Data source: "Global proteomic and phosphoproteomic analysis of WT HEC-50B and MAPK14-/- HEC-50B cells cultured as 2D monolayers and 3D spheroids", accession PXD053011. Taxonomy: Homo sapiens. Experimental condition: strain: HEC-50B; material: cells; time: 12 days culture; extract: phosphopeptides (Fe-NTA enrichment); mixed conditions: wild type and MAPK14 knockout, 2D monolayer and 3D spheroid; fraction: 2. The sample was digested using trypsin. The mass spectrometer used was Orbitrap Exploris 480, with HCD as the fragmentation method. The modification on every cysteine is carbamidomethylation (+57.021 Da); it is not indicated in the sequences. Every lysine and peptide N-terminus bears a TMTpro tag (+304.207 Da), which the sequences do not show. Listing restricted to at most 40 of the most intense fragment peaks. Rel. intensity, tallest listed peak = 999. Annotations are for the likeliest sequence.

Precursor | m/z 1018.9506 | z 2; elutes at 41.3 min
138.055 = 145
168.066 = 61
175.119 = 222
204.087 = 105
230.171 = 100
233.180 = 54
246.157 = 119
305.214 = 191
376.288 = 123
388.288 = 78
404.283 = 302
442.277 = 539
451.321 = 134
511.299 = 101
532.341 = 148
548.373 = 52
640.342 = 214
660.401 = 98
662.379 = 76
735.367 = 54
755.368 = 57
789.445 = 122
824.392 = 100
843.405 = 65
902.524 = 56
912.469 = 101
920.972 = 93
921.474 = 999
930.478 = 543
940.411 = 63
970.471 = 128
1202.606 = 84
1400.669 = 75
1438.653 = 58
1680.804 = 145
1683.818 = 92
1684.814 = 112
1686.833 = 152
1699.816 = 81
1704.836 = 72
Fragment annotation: 175.12 y1 | 246.16 y2 | 305.21 intact tag | 376.29 a1 | 404.28 b1 | 442.28 y4 | 511.30 y5-H3PO4 | 532.34 b2 | 640.34 y6-H3PO4 | 660.40 b3 | 755.37 y7-H3PO4 | 789.45 b4 | 902.52 b5
ID: VQQEIDS[Phospho]DES[Phospho]PVAR, 0.99
Modified residues: phosphorylation on S7 and phosphorylation on S10 | Elemental formula: C72[13C]7H132N20[15N]2O36P2 | Theoretical neutral mass: 2035.8825 Da | Intensity explained: 37% | Protein match: Actin remodeling regulator NHS (NHS, Q6T4R5) | Protein positions: 409-422 | Organism: Homo sapiens | Precursor neutral mass: 2035.887 Da | Residues whose order the peaks leave open: D6-S10, P11-V12